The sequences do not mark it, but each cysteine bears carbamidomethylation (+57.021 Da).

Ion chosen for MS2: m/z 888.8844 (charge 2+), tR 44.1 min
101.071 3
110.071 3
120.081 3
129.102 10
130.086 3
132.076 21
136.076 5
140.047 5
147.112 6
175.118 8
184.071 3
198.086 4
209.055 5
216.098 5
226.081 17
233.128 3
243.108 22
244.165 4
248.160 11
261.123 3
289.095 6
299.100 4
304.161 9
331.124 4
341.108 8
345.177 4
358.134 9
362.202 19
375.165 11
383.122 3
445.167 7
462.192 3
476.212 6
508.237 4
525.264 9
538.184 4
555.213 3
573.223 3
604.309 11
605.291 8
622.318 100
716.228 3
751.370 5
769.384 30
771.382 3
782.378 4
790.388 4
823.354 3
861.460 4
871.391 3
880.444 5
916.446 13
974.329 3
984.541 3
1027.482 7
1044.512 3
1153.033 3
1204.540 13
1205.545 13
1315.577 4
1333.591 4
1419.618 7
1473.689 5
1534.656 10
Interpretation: NQDSQCQFFPYNTK
Estimated confidence: 99%
Mods: only the fixed ones
Calculated mass: 1775.7573 Da
Error: -1.7 ppm
Share of listed intensity explained: 78%
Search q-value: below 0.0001
Protein match: Bifunctional arginine demethylase and lysyl-hydroxylase psr-1-like (LOC116304513, A0A6P8ISG0)
Protein positions: 180-193
Residues the ladder does not order: N1-Q2
Labelled peaks:
101.071	Q immonium
120.081	F immonium
129.102	y1-H2O
130.086	y1-NH3
136.076	Y immonium
147.112	y1
198.086	int(SQ-H2O)
216.098	int(SQ)
226.081	b2-NH3
233.128	int(PY-CO)
243.108	b2
248.160	y2
261.123	int(PY)
289.095	int(QC)
331.124	int(QDS)
341.108	b3-NH3
345.177	y3-NH3
358.134	b3
362.202	y3
375.165	int(PYN)
445.167	b4
476.212	int(PYNT)
508.237	y4-NH3
525.264	y4
555.213	b5-H2O
573.223	b5
604.309	y5-H2O
605.291	y5-NH3
622.318	y5
716.228	b6-NH3
751.370	y6-H2O
769.384	y6
823.354	y13-NH3++
916.446	y7
1027.482	y8-NH3
1044.512	y8
1204.540	y9
1205.545	y9 isotope
1315.577	y10-NH3
1419.618	y11
1534.656	y12

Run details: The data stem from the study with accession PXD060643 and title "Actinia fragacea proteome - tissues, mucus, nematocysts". The sample derives from Actinia fragacea. Recorded for this sample: material: nematocysts; extract: SDT buffer protein extract, trypsin digest. The protease here was trypsin. Tandem mass spectra were obtained on Q Exactive HF.